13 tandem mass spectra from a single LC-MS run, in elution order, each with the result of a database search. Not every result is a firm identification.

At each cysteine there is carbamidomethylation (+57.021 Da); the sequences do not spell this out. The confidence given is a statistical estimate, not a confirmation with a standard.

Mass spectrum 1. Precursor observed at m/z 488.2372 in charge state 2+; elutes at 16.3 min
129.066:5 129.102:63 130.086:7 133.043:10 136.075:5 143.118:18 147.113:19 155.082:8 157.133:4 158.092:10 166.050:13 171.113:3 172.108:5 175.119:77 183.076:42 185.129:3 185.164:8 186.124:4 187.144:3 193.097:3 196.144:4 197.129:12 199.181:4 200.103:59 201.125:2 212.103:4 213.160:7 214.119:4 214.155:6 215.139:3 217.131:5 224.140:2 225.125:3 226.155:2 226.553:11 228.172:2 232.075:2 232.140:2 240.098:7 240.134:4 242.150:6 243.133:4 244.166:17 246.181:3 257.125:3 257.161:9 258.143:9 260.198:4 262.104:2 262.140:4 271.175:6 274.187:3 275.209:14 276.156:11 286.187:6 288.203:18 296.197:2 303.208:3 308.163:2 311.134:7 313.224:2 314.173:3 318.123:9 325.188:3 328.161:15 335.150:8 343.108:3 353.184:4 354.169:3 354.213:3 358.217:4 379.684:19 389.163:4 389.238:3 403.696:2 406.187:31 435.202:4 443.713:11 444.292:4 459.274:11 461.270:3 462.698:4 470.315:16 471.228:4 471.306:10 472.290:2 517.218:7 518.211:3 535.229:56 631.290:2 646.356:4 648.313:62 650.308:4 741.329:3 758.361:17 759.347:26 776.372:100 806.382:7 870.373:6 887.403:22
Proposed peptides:
1. AQQIEACR (prob. 0.99)
Precursor mass error: -0.5 ppm; Share of listed intensity explained: 58%; From protein: Large ribosomal subunit protein uL16 (rplP, H9UD90); Neutral mass: 974.460 Da
Peak annotations:
imm(C(cam)) 133.04
y1-NH3+ 158.09
a2+ 172.11
y1+ 175.12
b2-NH3+ 183.08
b2+ 200.10
QI-CO internal 214.16
IE-CO internal 215.14
IE-H2O internal 225.13
AC internal 232.08
QI internal 242.15
IE internal 243.13
QQ internal 257.13
b3-NH3+ 311.13
IEA internal 314.17
y2-NH3+ 318.12
b3+ 328.16
y2+ 335.15
y6-H2O++ 379.68
y3-NH3+ 389.16
y3+ 406.19
y7-H2O++ 443.71
y4-H2O+ 517.22
y4+ 535.23
y5-NH3+ 631.29
y5+ 648.31
y6-H2O+ 758.36
y6-NH3+ 759.35
y6+ 776.37
y7-NH3+ 887.40

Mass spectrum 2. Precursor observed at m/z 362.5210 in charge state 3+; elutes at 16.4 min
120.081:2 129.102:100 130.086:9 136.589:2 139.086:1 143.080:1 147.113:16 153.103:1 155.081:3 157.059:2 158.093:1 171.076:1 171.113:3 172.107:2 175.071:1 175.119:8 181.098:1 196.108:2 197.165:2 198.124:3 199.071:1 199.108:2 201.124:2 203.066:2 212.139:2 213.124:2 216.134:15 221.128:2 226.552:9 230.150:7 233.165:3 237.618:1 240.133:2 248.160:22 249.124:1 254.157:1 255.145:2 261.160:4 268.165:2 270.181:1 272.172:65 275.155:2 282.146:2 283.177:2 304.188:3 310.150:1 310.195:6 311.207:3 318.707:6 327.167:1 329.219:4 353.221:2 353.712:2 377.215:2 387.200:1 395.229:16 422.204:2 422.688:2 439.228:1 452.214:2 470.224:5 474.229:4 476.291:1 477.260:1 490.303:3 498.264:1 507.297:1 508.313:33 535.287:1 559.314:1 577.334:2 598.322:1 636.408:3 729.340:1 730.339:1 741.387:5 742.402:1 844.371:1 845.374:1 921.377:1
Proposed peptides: unidentified
Neutral mass: 1084.541 Da

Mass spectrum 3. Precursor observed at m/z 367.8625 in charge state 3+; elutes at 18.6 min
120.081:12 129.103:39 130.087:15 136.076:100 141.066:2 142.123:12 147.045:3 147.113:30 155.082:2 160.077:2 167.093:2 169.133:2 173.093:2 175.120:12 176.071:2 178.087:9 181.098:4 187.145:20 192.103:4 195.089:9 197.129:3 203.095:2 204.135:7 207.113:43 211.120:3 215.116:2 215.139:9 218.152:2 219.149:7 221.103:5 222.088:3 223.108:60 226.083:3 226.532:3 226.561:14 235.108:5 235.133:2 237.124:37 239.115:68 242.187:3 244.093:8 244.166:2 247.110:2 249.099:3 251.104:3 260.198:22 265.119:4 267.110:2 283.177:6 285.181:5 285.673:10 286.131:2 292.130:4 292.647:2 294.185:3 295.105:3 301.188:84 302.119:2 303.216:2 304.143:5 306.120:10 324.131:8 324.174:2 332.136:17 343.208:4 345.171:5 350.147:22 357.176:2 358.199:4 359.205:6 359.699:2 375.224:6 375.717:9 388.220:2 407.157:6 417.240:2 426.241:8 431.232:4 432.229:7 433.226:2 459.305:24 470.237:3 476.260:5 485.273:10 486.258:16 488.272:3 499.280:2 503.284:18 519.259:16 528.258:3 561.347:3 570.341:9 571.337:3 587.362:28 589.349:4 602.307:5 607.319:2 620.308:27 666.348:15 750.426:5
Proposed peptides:
1. SYTYQGVKR (prob. 0.60)
Neutral mass: 1100.566 Da
Peak annotations:
imm(Y) 136.08
y1+ 175.12
a2+ 223.11
b2+ 251.10
y5-NH3++ 285.67
y5++ 294.19
y2+ 303.22
y6++ 375.72
y7-H2O++ 417.24
y7++ 426.24
y4+ 459.31
y5-NH3+ 570.34
y5+ 587.36
y6+ 750.43

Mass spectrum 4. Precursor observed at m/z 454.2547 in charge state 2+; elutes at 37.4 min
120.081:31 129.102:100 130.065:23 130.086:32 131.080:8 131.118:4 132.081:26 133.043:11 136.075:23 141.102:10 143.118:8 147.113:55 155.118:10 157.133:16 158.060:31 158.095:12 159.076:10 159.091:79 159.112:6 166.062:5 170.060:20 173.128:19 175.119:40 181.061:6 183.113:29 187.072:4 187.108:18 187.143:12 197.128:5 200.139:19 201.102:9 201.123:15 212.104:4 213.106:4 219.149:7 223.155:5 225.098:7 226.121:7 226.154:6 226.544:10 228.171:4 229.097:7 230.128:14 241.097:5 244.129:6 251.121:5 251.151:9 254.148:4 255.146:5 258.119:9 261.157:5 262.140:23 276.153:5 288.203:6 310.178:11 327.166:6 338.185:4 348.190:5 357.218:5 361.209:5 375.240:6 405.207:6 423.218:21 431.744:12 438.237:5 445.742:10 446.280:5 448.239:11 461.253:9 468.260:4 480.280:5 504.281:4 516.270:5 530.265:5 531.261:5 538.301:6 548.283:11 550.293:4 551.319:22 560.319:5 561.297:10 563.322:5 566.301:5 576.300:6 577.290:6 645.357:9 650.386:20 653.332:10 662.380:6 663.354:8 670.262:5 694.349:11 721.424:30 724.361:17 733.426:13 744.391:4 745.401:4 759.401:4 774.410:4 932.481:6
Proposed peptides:
1. WAVKFEK (prob. 0.99)
Precursor mass error: -1.6 ppm; Share of listed intensity explained: 37%; From protein: Aminomethyltransferase (gcvT, H9UCE8); Neutral mass: 906.495 Da
Peak annotations:
imm(F) 120.08
y1-H2O+ 129.10
y1-NH3+ 130.09
y1+ 147.11
imm(W) 159.09
a2+ 230.13
b2+ 258.12
y2+ 276.15
y6++ 361.21
VKF internal 375.24
y3-H2O+ 405.21
y3+ 423.22
precursor-NH3++ 445.74
b4-NH3+ 468.26
VKFE internal 504.28
y4+ 551.32
y5+ 650.39
y6+ 721.42

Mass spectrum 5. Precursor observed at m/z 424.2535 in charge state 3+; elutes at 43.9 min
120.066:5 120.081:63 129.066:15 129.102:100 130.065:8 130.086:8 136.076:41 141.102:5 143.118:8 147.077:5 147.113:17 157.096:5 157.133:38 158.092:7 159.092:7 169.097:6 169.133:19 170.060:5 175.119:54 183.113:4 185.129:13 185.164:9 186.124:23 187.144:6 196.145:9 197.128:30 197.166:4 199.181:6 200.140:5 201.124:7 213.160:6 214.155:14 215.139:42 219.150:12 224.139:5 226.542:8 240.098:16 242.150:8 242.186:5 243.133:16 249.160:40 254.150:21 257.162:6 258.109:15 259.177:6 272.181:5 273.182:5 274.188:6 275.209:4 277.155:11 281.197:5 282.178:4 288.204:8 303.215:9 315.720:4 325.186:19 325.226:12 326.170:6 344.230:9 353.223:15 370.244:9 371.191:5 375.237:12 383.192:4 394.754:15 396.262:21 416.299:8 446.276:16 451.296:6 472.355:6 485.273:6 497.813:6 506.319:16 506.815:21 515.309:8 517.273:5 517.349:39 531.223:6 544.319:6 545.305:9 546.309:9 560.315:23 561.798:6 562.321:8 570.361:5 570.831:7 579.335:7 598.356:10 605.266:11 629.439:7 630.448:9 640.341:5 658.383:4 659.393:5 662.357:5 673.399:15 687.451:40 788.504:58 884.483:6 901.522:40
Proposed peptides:
1. LAGKLDINASIR (prob. 0.99)
Precursor mass error: -1.4 ppm; Share of listed intensity explained: 20%; From protein: Fructose-1,6-bisphosphatase (Ferpe_1596, H9UDR2); Neutral mass: 1269.739 Da
Peak annotations:
a2+ 157.13
y1-NH3+ 158.09
y1+ 175.12
b2+ 185.13
a3+ 214.16
b3-H2O+ 224.14
b3+ 242.15
AGK internal 257.16
y2+ 288.20
b4-NH3+ 353.22
b4+ 370.24
y3+ 375.24
y4+ 446.28
y9++ 515.31
y5+ 560.32
a6+ 570.36
y11++ 579.34
b6+ 598.36
y6+ 673.40
y8-NH3+ 884.48

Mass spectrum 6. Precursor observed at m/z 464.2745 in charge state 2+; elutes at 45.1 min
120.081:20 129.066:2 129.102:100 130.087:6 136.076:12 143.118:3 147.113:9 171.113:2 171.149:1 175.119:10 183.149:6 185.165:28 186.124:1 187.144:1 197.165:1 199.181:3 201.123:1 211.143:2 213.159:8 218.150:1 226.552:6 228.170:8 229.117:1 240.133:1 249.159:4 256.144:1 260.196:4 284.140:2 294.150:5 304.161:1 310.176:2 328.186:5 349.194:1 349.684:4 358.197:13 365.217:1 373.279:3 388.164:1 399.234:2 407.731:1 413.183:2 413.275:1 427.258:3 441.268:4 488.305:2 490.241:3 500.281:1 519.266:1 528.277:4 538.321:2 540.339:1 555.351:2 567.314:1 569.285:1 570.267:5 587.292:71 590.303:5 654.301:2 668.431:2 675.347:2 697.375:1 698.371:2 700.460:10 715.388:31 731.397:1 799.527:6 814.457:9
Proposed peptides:
1. IVKPWER (prob. 0.99)
Precursor mass error: +0.7 ppm; Share of listed intensity explained: 45%; From protein: Ribosome-recycling factor (frr, H9U9N7); Neutral mass: 926.534 Da
Peak annotations:
y1+ 175.12
a2+ 185.17
b4-NH3++ 211.14
b2+ 213.16
VK internal 228.17
PW-CO internal 256.14
PW internal 284.14
y4++ 294.15
y2+ 304.16
y5-H2O++ 349.19
y5-NH3++ 349.68
y5++ 358.20
y6++ 407.73
PWE internal 413.18
y3+ 490.24
y4-H2O+ 569.29
y4-NH3+ 570.27
y4+ 587.29
y5-H2O+ 697.38
y5+ 715.39
y6+ 814.46

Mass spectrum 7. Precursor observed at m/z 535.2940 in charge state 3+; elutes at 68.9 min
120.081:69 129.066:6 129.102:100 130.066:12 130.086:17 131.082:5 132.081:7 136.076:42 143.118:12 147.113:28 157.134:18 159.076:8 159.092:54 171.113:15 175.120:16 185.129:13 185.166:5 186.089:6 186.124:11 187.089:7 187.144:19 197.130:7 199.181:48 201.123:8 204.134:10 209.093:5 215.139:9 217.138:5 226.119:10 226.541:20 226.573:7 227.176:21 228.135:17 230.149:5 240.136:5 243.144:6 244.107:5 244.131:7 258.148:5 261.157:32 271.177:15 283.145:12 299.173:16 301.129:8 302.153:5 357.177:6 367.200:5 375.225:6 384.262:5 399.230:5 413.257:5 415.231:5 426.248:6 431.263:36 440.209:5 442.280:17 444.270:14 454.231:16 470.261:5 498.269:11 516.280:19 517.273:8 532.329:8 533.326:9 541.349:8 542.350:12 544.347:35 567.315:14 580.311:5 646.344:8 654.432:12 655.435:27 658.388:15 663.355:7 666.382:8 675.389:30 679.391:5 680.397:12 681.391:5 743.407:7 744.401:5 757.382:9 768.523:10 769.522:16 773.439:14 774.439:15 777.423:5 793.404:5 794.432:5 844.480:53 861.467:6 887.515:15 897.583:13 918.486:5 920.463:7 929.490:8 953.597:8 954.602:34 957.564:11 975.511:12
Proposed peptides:
1. GKSAATLGGWMLGINK (prob. 0.99)
Precursor mass error: +3.1 ppm; Share of listed intensity explained: 33%; From protein: Carbohydrate ABC transporter substrate-binding protein, CUT1 family (Ferpe_0504, H9UAU9); Neutral mass: 1602.860 Da
Peak annotations:
y1-H2O+ 129.10
y1-NH3+ 130.09
y2++ 131.08
y1+ 147.11
imm(W) 159.09
b2+ 186.12
LGG internal 228.14
y2-H2O+ 243.14
y2-NH3+ 244.13
y2+ 261.16
GGW internal 301.13
MLG internal 302.15
b5+ 415.23
y4+ 431.26
b6-H2O+ 498.27
b6+ 516.28
y5+ 544.35
b14-H2O++ 663.36
y6+ 675.39
b9+ 743.41
y7+ 861.47
y8+ 918.49
b10+ 929.49
y9+ 975.51

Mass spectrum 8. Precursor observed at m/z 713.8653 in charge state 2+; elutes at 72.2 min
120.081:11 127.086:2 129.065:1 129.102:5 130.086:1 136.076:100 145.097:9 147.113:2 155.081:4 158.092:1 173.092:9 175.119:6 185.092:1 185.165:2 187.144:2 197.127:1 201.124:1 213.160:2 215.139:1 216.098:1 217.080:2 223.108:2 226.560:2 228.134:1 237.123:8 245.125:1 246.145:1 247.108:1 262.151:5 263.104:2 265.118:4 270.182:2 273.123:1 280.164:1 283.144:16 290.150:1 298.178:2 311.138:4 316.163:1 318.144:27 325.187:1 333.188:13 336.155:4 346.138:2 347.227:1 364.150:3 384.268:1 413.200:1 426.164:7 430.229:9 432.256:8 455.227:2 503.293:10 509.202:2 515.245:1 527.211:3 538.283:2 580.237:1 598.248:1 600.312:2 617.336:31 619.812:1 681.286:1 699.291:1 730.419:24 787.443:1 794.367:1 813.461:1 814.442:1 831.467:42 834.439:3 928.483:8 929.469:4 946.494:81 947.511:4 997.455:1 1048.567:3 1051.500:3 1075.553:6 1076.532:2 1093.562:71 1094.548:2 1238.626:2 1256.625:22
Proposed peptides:
1. GASYTLNEMLTVK (prob. 0.55)
Neutral mass: 1425.716 Da
Peak annotations:
b2+ 129.07
y1-H2O+ 129.10
y1-NH3+ 130.09
imm(Y) 136.08
y1+ 147.11
b3+ 216.10
y3+ 347.23
y7+ 834.44
y8+ 947.51
y9+ 1048.57

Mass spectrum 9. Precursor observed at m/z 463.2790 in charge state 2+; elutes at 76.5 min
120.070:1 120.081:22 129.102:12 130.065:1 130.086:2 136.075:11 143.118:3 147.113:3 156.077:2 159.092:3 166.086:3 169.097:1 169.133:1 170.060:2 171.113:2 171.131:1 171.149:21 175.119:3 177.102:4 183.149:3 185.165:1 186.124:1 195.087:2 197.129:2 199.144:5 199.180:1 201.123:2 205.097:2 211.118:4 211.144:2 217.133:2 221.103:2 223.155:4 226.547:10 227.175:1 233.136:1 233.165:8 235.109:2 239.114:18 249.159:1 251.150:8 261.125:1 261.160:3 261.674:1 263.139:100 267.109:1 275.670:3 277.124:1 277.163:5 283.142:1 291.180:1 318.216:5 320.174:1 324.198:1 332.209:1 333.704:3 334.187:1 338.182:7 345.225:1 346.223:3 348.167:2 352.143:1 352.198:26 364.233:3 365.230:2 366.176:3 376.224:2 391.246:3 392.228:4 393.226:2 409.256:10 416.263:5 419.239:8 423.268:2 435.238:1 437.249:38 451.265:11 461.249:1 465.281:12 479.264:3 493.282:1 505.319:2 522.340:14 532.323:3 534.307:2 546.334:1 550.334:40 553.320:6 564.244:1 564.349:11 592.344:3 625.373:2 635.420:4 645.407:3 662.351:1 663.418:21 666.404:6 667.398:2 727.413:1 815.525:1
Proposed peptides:
1. VVTHILPF (prob. 0.90)
Precursor mass error: +0.2 ppm; Share of listed intensity explained: 69%; From protein: Theronine dehydrogenase-like Zn-dependent dehydrogenase (Ferpe_1637, H9UDV2); Neutral mass: 924.543 Da
Peak annotations:
imm(F) 120.08
y1+ 166.09
a2+ 171.15
LP-CO internal 183.15
b2+ 199.14
IL-CO internal 199.18
VT internal 201.12
TH-CO internal 211.12
LP internal 211.14
TH-H2O internal 221.10
HI-CO internal 223.16
IL internal 227.18
TH internal 239.11
HI internal 251.15
y2+ 263.14
b5++ 275.67
VTH-H2O internal 320.17
b6++ 332.21
THI-H2O internal 334.19
VTH internal 338.18
THI internal 352.20
HIL internal 364.23
y3+ 376.22
a4+ 409.26
b4-H2O+ 419.24
b4+ 437.25
VTHI internal 451.27
THIL internal 465.28
a5+ 522.34
b5-H2O+ 532.32
b5+ 550.33
a6+ 635.42
b6-H2O+ 645.41
b6+ 663.42
y6+ 727.41

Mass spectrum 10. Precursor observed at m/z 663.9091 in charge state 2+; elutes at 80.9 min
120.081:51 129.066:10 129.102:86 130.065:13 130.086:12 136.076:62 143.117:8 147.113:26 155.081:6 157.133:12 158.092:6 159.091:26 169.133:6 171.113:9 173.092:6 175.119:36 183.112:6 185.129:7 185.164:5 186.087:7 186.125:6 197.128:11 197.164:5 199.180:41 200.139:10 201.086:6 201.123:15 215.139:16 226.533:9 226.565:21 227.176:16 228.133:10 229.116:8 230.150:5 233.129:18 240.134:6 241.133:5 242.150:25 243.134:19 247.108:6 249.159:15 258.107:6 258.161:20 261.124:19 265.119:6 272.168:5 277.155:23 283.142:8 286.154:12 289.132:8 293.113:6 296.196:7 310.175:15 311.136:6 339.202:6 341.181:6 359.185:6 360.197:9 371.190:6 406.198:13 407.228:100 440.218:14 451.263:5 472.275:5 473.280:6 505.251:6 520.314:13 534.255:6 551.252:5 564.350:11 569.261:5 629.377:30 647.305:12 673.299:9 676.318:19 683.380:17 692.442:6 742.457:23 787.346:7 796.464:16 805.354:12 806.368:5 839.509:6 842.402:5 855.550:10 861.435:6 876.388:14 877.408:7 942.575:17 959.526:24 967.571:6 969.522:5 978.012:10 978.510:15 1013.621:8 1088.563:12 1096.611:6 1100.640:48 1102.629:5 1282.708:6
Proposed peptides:
1. LISASLIGVIGQR (prob. 0.99)
Precursor mass error: +0.4 ppm; Share of listed intensity explained: 20%; From protein: Type II secretory pathway, ATPase PulE/Tfp pilus assembly pathway, ATPase PilB (Ferpe_0377, H9UAH4); Neutral mass: 1325.804 Da
Peak annotations:
y1-NH3+ 158.09
y1+ 175.12
a2+ 199.18
b2+ 227.18
y2-NH3+ 286.15
b3-H2O+ 296.20
y3+ 360.20
b5+ 472.28
y4+ 473.28
y6+ 629.38
y7+ 742.46
y8+ 855.55
y9+ 942.58
y10+ 1013.62
y11+ 1100.64

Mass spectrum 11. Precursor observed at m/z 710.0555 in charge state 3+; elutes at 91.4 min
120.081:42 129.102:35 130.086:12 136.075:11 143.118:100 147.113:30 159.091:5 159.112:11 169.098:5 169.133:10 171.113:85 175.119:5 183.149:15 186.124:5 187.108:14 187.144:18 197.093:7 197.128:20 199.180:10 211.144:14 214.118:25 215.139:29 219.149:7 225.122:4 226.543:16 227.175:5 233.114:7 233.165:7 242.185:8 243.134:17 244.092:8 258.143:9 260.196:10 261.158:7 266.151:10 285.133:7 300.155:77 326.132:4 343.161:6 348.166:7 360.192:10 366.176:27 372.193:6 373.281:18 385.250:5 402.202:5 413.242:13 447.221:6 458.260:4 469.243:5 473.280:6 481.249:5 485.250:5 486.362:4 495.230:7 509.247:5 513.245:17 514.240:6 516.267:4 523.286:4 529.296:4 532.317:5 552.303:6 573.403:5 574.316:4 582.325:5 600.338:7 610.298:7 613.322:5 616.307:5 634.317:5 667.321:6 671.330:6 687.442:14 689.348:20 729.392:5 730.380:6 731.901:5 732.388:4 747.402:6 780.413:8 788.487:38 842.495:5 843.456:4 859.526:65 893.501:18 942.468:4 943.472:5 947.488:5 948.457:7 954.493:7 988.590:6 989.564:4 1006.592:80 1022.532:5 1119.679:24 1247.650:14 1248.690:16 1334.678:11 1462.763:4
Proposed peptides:
1. VNEPILKSPQELLDYIEK (prob. 0.90)
Precursor mass error: -0.8 ppm; Share of listed intensity explained: 16%; From protein: NADH:ubiquinone oxidoreductase, NADH-binding (51 kD) subunit (Ferpe_0861, H9UBT2); Neutral mass: 2127.145 Da
Peak annotations:
y1-H2O+ 129.10
y1-NH3+ 130.09
imm(Y) 136.08
y1+ 147.11
a2+ 186.12
b2-NH3+ 197.09
b2+ 214.12
y2-H2O+ 258.14
b3-NH3+ 326.13
b3+ 343.16
y4+ 552.30
y5+ 667.32
y12++ 731.90
y6+ 780.41
y7+ 893.50
y8+ 1022.53
y10+ 1247.65
y11+ 1334.68
y12+ 1462.76

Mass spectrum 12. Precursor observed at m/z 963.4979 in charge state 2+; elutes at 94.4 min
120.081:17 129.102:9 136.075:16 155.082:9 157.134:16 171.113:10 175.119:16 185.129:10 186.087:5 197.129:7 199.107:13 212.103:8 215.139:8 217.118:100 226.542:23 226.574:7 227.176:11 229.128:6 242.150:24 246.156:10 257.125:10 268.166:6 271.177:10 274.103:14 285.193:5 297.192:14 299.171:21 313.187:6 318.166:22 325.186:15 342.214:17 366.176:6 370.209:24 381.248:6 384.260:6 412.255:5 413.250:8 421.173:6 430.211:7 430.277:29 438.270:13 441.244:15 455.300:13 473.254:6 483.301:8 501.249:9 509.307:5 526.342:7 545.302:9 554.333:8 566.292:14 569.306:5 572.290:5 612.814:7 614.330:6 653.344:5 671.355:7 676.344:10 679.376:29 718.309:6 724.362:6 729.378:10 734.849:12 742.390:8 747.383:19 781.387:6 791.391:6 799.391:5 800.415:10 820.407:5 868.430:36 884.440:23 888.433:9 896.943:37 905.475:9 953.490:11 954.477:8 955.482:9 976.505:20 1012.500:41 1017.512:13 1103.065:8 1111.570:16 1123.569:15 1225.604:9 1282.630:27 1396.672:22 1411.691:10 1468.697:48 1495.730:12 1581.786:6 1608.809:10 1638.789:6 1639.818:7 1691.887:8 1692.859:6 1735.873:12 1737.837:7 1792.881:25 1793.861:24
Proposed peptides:
1. SILHDLPEAFTGDVITPT (prob. 0.99)
Precursor mass error: +1.6 ppm; Share of listed intensity explained: 24%; From protein: HD superfamily hydrolase (Ferpe_1347, H9UD31); Neutral mass: 1924.981 Da
Peak annotations:
imm(F) 120.08
y2-H2O+ 199.11
y2+ 217.12
TGD internal 274.10
y3+ 318.17
LHD internal 366.18
FTGD internal 421.17
b5+ 566.29
b11++ 612.81
b6+ 679.38
b8+ 905.48
precursor-H2O++ 954.48
b9+ 976.51
b10+ 1123.57
b13+ 1396.67
b14+ 1495.73
b15+ 1608.81

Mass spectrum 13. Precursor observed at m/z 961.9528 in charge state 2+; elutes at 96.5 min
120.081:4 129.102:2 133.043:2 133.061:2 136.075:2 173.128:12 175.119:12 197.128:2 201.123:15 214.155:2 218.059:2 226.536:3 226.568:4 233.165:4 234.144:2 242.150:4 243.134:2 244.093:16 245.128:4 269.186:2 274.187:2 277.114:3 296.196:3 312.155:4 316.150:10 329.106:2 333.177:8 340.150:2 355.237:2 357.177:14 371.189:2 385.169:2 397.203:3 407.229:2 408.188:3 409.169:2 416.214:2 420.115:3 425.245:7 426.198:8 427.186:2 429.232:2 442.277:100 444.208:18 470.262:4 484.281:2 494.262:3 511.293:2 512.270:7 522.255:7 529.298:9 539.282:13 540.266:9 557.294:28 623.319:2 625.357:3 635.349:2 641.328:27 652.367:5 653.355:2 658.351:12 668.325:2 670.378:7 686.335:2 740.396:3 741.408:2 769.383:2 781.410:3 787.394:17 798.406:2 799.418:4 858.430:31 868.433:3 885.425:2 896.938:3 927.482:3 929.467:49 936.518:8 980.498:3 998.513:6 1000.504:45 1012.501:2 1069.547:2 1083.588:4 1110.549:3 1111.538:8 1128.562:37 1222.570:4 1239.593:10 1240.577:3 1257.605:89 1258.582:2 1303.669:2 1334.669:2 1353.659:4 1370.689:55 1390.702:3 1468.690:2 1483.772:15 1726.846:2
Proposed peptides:
1. SDGCLSGYFPVVPFYSK (prob. 0.65)
Neutral mass: 1921.891 Da
Peak annotations:
imm(F) 120.08
y1-H2O+ 129.10
imm(C(cam)) 133.04
imm(Y) 136.08
y2+ 234.14
y3+ 397.20
b4+ 420.12
y5-H2O+ 623.32
y5+ 641.33
y6+ 740.40
y8+ 936.52
y9+ 1083.59
y11+ 1303.67
y12+ 1390.70

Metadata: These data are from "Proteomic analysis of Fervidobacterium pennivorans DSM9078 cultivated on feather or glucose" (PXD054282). Sample: Fervidobacterium pennivorans DSM 9078. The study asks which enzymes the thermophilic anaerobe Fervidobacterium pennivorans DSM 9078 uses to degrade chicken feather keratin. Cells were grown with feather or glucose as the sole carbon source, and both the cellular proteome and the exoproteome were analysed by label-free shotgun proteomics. Sample details: strain: DSM 9078; genome: CP003260. Cleaved with trypsin. Acquired on Orbitrap Exploris 480.